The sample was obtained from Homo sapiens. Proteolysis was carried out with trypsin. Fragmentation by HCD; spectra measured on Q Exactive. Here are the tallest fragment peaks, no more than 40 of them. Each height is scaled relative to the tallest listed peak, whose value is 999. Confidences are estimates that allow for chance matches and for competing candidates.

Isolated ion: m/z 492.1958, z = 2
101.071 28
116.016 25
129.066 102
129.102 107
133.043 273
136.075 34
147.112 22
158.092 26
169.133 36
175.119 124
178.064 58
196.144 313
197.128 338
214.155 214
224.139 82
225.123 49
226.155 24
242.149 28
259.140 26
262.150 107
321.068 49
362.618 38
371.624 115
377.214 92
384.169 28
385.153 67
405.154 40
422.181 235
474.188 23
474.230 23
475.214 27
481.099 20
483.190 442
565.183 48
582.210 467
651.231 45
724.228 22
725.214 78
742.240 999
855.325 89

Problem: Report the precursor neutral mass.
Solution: From (m/z − 1.00728) × 2 we get 982.377 Da.

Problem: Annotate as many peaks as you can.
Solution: 175.119 (y1); 262.150 (y2); 422.181 (y3); 582.210 (y4); 742.240 (y5); 371.624 (y5^2); 855.325 (y6); 242.149 (b2); 158.092 (y1-NH3); 405.154 (y3-NH3); 565.183 (y4-NH3); 724.228 (y5-H2O); 725.214 (y5-NH3); 362.618 (y5-H2O^2); 224.139 (b2-H2O); 225.123 (b2-NH3); 384.169 (b3-H2O); 385.153 (b3-NH3); 101.071 (a1); 214.155 (a2); 483.190 (precursor-H2O^2); 321.068 (internal C[Carbamidomethyl]C[Carbamidomethyl]); 481.099 (internal C[Carbamidomethyl]C[Carbamidomethyl]C[Carbamidomethyl]); 133.043 (imm. C(cam))

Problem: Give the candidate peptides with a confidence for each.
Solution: QIC[Carbamidomethyl]C[Carbamidomethyl]C[Carbamidomethyl]SR
Assignment confidence: 99%

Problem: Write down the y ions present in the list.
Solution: y1, y2, y3, y4, y5 and y6.